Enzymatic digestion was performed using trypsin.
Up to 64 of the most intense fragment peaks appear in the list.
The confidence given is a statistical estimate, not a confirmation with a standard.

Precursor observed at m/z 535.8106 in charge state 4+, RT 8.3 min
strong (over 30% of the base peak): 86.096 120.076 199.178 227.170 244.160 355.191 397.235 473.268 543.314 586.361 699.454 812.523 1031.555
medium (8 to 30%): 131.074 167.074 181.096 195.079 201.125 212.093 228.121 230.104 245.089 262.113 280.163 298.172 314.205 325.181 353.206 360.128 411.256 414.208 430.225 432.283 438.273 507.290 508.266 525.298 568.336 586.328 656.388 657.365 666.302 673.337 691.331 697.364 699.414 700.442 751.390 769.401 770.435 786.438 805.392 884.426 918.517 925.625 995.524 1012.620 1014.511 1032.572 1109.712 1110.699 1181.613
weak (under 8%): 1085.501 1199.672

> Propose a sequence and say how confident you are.
ILSTQINFNPSLLLLTQPK - 99%

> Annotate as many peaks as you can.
{"y(4)": 473.268, "y(5)": 586.361, "y(6)": 699.454, "y(7)": 812.523, "y(8)": 925.625, "y(9)": 1012.620, "y(10)": 1109.712, "b(3)": 314.205, "b(5)": 543.314, "b(6)": 656.388, "b(7)": 770.435, "b(9)": 1031.555, "y(3)-NH3": 355.191, "y(5)-H2O": 568.336, "b(5)-H2O": 525.298, "b(9)-NH3": 1014.511, "a(2)": 199.178, "int. LS": 201.125, "L/I immonium": 86.096}

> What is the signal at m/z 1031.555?
That peak, m/z 1031.555, is b(9): the first 9 residues (ILSTQINFN), charge 1+.

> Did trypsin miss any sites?
No missed cleavages.

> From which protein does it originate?
IS701 family transposase (BIZ48_03930, A0A1Q9J9N5, Helicobacter pylori), residues 319 to 337; the same sequence is also encoded elsewhere (other genes: 35).

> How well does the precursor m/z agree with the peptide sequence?
m/z (calc) = 535.8149; error = -8.0 ppm.